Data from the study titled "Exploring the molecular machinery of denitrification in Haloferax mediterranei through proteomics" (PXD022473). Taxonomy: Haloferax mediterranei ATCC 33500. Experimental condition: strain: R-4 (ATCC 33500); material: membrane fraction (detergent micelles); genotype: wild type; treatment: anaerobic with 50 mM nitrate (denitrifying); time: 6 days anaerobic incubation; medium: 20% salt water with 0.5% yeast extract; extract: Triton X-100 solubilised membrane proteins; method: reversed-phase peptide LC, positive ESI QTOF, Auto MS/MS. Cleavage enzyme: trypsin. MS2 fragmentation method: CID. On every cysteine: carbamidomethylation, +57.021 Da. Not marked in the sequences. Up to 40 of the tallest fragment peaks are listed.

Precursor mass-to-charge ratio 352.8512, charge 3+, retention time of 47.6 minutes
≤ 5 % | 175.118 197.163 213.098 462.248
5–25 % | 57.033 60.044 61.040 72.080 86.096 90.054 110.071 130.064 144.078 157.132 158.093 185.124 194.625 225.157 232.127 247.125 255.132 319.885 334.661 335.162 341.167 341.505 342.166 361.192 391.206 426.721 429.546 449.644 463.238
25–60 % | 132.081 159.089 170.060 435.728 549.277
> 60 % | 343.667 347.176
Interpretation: WAIHSTWR (99%)
PTMs: none | Chemical formula: C50H69N15O11 | Monoisotopic mass: 1055.5301 Da | Precursor error: +1.6 ppm | Explained intensity: 60% | Source protein: Respiratory nitrate reductase subunit alpha (narG, I3R9M9) | Location: 851-858 | Precursor neutral mass: 1055.532 Da | Order taken from the database: A2-I3
Peak labels: prec-NH3+++ 347.176, y5++ 343.667, imm. W 159.089, y4 549.277, y7++ 435.728, imm. L/I 86.096, imm. H 110.071, y5-NH3++ 335.162, y2 361.192, imm. S 60.044, y5-H2O++ 334.661, y7-H2O++ 426.721, y6-H2O++ 391.206, y1-NH3 158.093, y3 462.248, y1 175.118